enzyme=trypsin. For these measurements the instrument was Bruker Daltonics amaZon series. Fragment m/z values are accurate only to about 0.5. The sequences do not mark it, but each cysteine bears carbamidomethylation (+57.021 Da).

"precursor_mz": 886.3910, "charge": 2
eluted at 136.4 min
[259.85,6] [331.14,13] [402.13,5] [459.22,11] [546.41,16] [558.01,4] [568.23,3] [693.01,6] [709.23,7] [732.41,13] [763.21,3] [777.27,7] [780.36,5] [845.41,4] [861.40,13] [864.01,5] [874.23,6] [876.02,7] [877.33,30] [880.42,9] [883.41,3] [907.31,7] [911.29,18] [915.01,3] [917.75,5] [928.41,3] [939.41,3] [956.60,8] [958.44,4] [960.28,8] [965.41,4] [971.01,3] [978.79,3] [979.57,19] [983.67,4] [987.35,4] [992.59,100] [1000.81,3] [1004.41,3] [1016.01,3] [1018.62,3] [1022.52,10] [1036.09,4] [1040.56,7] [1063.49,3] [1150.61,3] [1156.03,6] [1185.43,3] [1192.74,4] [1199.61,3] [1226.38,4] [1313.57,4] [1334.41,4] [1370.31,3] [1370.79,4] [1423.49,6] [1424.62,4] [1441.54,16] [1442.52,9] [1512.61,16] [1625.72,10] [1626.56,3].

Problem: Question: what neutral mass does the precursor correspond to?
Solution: That works out to 1770.767 Da: (m/z − 1.00728) × 2.

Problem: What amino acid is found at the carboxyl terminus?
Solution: Lysine, symbol K.

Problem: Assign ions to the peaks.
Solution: 331.14 y3 +ALK, 402.13 y4 +A, 459.22 y5 +G, 546.41 y6 +S, 732.41 y8 +DA, 861.40 y9 +E, 992.59 y10 +M, 1063.49 y11 +A, 1192.74 y12 +E, 709.23 b6, 780.36 b7 +A, 911.29 b8 +M, 1040.56 b9 +E, 1226.38 b11 +DA, 1313.57 b12 +S, 1370.31 b13 +G, 1441.54 b14 +A, 1512.61 b15 +A, 1625.72 b16 +L, 1022.52 b9-H2O, 1423.49 b14-H2O, 883.41 a8, 877.33 prec-H2O^2+, 1424.62 b14-H2O iso1, 1442.52 b14 iso1, 1626.56 b16 iso1

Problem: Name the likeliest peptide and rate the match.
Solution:
1. SMTMEEAMEDASGAALK: confident

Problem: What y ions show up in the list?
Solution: y3, y4, y5, y6, y8, y9, y10, y11 and y12.

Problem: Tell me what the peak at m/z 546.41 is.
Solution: The annotation at m/z 546.41 is y6, which stands for the last 6 residues (SGAALK), charge 1+.

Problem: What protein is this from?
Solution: Heterodisulfide reductase subunit A (DSCO28_47910, A0A5K7ZVE9, Desulfosarcina ovata), residues 522 to 538.

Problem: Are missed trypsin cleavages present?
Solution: It has none.